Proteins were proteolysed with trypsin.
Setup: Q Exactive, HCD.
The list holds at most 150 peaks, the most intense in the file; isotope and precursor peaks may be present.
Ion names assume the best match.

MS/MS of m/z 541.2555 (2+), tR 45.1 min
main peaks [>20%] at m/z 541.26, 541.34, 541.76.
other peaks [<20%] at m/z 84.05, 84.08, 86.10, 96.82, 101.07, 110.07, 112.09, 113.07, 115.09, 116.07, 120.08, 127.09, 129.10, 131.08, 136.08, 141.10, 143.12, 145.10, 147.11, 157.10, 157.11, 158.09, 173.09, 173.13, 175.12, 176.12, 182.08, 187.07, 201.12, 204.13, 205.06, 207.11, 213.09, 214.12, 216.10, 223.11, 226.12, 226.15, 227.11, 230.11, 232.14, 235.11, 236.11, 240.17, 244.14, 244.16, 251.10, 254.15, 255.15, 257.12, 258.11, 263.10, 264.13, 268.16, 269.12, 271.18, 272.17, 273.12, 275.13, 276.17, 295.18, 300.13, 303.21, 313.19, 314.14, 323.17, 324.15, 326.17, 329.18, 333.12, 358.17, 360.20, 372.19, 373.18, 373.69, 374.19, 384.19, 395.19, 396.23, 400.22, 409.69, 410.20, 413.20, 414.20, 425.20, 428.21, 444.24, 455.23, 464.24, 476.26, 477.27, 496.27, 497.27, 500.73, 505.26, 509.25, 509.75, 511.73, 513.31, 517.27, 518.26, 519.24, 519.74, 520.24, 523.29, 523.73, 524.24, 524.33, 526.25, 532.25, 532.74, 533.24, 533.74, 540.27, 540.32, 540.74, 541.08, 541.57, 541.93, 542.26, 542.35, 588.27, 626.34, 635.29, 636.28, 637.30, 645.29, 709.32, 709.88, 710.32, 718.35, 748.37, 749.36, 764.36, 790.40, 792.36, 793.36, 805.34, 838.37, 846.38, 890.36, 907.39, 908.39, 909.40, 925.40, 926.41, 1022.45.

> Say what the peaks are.
y(1) +R (175.12) | y(7) (709.32) | y(8) +E (838.37) | y(9) +S (925.40) | b(2) +RS (244.14) | b(3) +E (373.18) | b(6) +GGT (588.27) | b(7) +G (645.29) | b(8) +F (792.36) | b(9) +D (907.39) | y(1)-H2O (157.11) | y(1)-NH3 (158.09) | y(2)-NH3 (273.12) | b(2)-NH3 (227.11) | b(5)-H2O++ (235.11) | b(7)-H2O++ (314.14) | b(9)-NH3 (890.36) | precursor-H2O++ (532.25) | precursor-NH3++ (532.74) | precursor++ (541.26) | internal GGT (216.10) | E-H2O immonium (84.05) | R-NH3 immonium (112.09) | F immonium (120.08) | y(1) isotope (176.12) | b(3) isotope (374.19) | precursor-NH3++ isotope (533.24) | precursor-NH3++ 2nd isotope (533.74) | precursor++ isotope (541.76) | precursor++ 2nd isotope (542.26) | y(7) isotope (710.32) | b(8) isotope (793.36) | b(9) isotope (908.39) | b(9) 2nd isotope (909.40) | y(9) isotope (926.41)

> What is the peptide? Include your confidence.
RSEGGTGFDR
Confidence in the match: 99%